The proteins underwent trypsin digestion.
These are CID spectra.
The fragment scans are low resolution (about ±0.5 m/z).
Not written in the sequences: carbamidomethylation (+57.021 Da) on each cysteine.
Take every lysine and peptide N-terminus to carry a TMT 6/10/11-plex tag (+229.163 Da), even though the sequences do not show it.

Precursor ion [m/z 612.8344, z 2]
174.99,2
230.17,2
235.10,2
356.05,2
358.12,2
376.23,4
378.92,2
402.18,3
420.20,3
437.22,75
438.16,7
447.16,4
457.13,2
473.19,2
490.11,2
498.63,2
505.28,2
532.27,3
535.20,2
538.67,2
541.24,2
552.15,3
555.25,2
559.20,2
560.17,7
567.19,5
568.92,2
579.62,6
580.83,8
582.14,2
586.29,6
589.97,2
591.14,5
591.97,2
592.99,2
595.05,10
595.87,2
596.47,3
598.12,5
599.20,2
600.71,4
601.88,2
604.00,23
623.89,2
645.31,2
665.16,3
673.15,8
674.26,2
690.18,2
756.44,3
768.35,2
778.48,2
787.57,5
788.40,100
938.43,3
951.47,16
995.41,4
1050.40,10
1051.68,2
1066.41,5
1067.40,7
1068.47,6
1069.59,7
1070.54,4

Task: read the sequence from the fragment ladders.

Since the precursor at m/z 612.8344 has charge 2+, its neutral mass is 1223.654 Da.

Reading from the C-terminal end, the y series starts at water plus a proton (19.018):
y1 174.99: +155.97 = R
y3 437.22: +262.23 = possibly D + F, or D + M(+15.99), or M + M, or V + Y
y4 552.15: +114.93 = D
y6 778.48: +226.33 = possibly E + P, or L/I + L/I
y7 938.43: +159.95 = C(+57.02)
MH+ - last y ion: 286.23 = G with the terminal +229.16

Start at 1.007 (a proton) and follow the b series from the N-terminus:
b2 447.16: +446.15 = possibly C(+57.02) + G, after taking off the terminal +229.16
b3 560.17: +113.01 = L/I
b5 788.40: +228.23 = possibly D + L/I, or E + V, or M + P, or N + N
b6 951.47: +163.07 = Y
b7 1050.40: +98.93 = V
Gap between the last b ion and the whole peptide (MH+, less water): 156.25 = R

The complement of y 552.15 lies 113.35 from b 560.17: L/I

The match is GCLLDYVR (calculated mass 1223.654 Da). Note that the steps do not separate L from I.

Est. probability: 99%
Explained peaks:
| m/z | ion |
|---|---|
| 174.99 | y1 |
| 420.20 | y3-NH3 |
| 437.22 | y3 |
| 438.16 | y3 iso1 |
| 447.16 | b2 |
| 532.27 | a3 |
| 552.15 | y4 |
| 560.17 | b3 |
| 604.00 | precursor-H2O++ |
| 778.48 | y6 |
| 788.40 | b5 |
| 938.43 | y7 |
| 951.47 | b6 |
| 1050.40 | b7 |